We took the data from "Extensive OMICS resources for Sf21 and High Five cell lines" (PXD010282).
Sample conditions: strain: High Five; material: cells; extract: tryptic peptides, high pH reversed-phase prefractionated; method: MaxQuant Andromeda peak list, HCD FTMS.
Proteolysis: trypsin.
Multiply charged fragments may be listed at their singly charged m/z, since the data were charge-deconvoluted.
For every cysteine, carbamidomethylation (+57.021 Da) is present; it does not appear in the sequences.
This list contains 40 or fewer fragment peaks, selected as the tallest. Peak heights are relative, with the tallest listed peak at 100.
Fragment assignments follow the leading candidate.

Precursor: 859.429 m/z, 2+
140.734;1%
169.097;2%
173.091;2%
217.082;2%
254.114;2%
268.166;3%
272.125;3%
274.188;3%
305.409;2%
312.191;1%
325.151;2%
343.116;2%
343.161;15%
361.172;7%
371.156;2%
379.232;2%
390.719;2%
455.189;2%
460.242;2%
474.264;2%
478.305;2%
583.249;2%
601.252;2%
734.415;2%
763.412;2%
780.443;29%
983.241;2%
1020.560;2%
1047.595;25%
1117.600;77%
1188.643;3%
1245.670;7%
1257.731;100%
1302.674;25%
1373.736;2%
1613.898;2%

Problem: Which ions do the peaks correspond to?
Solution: 274.188 [y2 +VR] | 474.264 [y4 +AE] | 734.415 [y6 +FL] | 1020.560 [y9 +SAQ] | 1117.600 [y10 +P] | 1188.643 [y11 +A] | 1245.670 [y12 +G] | 1302.674 [y13 +G] | 1373.736 [y14 +A] | 217.082 [b2 +TD] | 601.252 [b8] | 455.189 [b6-H2O] | 583.249 [b8-H2O]

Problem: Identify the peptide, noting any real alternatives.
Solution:
- TDAGAGGAPSAQFLAEVR, 99%

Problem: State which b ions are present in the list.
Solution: b2 and b8.

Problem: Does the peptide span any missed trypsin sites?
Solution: No site was missed.

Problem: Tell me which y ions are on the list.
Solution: y2, y4, y6, y9, y10, y11, y12, y13 and y14.

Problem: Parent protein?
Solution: Protein ERGIC-53 (LOC113500159, A0A7E5W8Y5, Trichoplusia ni), residues 415 to 432.